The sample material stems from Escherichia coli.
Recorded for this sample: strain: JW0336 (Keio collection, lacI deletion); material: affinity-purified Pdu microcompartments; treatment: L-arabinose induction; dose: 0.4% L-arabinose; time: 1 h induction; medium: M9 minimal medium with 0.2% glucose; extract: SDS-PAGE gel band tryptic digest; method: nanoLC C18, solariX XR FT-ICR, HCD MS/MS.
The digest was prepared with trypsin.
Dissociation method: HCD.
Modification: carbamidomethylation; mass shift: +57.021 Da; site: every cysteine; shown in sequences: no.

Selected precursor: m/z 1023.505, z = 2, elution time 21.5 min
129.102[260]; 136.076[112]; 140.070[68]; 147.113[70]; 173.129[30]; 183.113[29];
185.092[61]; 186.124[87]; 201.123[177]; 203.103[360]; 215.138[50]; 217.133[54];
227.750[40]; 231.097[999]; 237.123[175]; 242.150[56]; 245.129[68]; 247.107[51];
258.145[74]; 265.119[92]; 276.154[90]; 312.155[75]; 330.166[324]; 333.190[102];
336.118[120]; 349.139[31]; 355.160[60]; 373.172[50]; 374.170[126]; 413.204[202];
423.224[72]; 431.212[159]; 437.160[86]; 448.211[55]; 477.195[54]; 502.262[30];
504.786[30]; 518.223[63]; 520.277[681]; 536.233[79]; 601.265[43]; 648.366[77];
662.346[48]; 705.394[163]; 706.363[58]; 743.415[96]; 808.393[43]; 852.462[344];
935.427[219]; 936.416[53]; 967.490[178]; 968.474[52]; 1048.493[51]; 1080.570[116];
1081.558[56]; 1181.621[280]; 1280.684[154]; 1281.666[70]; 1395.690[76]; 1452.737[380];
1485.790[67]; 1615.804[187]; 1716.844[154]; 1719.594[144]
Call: TEVTYGDVTLDFGKPFEK
Estimated probability: 0.99
Not ruled out: none
Modified residues: none | Elemental formula: C94H140N20O31 | Explained intensity: 79% | Bond coverage: 15 of 17 | Source protein: Lysine--tRNA ligase (lysS, Q8XD57) | Location: 309-326 | Measured neutral mass: 2044.995 Da
Annotation: y1 +K at 147.113 | y2 +E at 276.154 | y3 +F at 423.224 | y4 +P at 520.277 | y5 +K at 648.366 | y6 +G at 705.394 | y7 +F at 852.462 | y8 +D at 967.490 | y9 +L at 1080.570 | y10 +T at 1181.621 | y11 +V at 1280.684 | y13 +GD at 1452.737 | y14 +Y at 1615.804 | y15 +T at 1716.844 | b2 +TE at 231.097 | b3 +V at 330.166 | b4 +T at 431.212 | y1-H2O at 129.102 | y2-H2O at 258.145 | y4-H2O at 502.262 | b3-H2O at 312.155 | b4-H2O at 413.204 | a2 at 203.103 | int VT-CO at 173.129 | int VT-H2O at 183.113 | int GK at 186.124 | int VT at 201.123 | int TL at 215.138 | int PF-CO at 217.133 | int TY-CO at 237.123 | int PF at 245.129 | int TY-H2O at 247.107 | int TY at 265.119 | int FGK at 333.190 | int YGD at 336.118 | int GDVT at 373.172 | int PFE at 374.170 | Y immonium at 136.076